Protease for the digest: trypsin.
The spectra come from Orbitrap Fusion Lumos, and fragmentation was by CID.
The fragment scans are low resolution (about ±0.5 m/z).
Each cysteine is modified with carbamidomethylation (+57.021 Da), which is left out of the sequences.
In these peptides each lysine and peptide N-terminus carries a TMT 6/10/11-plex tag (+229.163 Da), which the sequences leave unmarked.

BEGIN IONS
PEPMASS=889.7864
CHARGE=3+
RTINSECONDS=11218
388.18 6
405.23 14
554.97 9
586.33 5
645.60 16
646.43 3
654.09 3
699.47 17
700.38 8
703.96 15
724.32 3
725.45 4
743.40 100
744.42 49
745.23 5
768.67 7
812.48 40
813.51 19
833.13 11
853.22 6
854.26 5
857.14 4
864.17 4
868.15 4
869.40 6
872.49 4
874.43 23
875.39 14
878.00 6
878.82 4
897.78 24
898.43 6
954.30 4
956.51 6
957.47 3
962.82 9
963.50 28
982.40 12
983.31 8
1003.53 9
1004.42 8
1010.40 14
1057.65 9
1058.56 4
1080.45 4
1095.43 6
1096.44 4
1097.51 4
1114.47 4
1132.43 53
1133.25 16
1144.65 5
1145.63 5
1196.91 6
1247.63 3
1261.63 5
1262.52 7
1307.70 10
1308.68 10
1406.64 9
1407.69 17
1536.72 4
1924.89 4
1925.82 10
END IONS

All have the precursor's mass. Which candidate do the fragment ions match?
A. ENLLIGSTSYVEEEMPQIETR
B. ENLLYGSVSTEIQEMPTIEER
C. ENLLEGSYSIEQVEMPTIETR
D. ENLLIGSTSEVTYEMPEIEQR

A; ENLLIGSTSYVEEEMPQIETR. Matched ions (b and y): 17 for A, 6 for B, 3 for C and 7 for D.

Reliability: 99%
Interpreted peaks: 743.40 -> y6; 1132.43 -> y9; 744.42 -> y6 isotope; 812.48 -> b5; 897.78 -> b14++; 874.43 -> y7; 813.51 -> b5 isotope; 699.47 -> b4; 1133.25 -> y9 isotope; 645.60 -> b10-H2O++; 703.96 -> b11++; 875.39 -> y7 isotope; 405.23 -> y3; 833.13 -> b13++; 1307.70 -> b10; 1308.68 -> b10 isotope; 1406.64 -> b11; 1057.65 -> b8; 962.82 -> b15++; 1003.53 -> y8; 700.38 -> b4 isotope; 768.67 -> b12++; 956.51 -> b7; 869.40 -> b6; 388.18 -> y3-NH3; 1261.63 -> y10; 1144.65 -> b9; 586.33 -> b3; 1145.63 -> b9 isotope; 1058.56 -> b8 isotope; 1114.47 -> y9-H2O; 1924.89 -> b15; 725.45 -> y6-H2O; 957.47 -> b7 isotope